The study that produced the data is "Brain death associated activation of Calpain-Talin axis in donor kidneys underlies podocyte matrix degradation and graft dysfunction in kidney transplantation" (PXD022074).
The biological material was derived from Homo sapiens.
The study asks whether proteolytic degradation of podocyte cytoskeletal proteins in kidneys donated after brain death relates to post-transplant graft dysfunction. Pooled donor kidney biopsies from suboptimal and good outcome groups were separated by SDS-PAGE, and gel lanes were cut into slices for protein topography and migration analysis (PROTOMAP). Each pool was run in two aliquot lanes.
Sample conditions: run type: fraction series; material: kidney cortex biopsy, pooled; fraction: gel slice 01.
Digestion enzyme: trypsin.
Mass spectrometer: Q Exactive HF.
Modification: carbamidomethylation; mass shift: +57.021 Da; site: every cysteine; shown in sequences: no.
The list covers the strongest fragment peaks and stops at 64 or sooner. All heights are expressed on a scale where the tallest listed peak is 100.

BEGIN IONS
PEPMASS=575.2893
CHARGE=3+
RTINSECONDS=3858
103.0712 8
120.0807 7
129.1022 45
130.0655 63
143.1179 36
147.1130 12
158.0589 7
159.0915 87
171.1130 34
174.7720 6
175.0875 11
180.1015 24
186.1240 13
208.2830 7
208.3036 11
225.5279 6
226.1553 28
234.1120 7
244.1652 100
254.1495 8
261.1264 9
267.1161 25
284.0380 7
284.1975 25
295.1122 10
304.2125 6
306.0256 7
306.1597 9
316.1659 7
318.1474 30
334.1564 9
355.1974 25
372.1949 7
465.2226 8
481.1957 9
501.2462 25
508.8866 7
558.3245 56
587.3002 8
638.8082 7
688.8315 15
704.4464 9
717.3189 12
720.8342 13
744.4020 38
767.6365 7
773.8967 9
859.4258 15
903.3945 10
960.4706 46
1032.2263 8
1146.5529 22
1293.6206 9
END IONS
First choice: LGLM[+15.9949]FWTDWGKEPK (prob. 99%)
Theoretical neutral mass: 1722.8440 Da
Precursor error: +1.2 ppm
Explained intensity: 73%
Bonds covered: 10 of 13
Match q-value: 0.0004
Order not shown by the fragments: L1-G2, G10-E12
Identified fragments: 120.0807 [imm(F)], 129.1022 [y1-H2O], 143.1179 [a2], 147.1130 [y1], 159.0915 [imm(W)], 171.1130 [b2], 186.1240 [internal GK], 226.1553 [y2-H2O], 244.1652 [y2], 261.1264 [internal LM[+15.9949]], 267.1161 [internal M[+15.9949]F-CO], 284.1975 [b3], 295.1122 [internal M[+15.9949]F], 306.1597 [internal FW-CO], 318.1474 [internal GLM[+15.9949]], 334.1564 [internal FW], 355.1974 [y3-H2O], 501.2462 [internal WGKE], 558.3245 [y5], 638.8082 [y10-NH3++], 688.8315 [y11-CH4SO++], 720.8342 [y11++], 744.4020 [y6], 859.4258 [y7], 960.4706 [y8], 1146.5529 [y9], 1293.6206 [y10]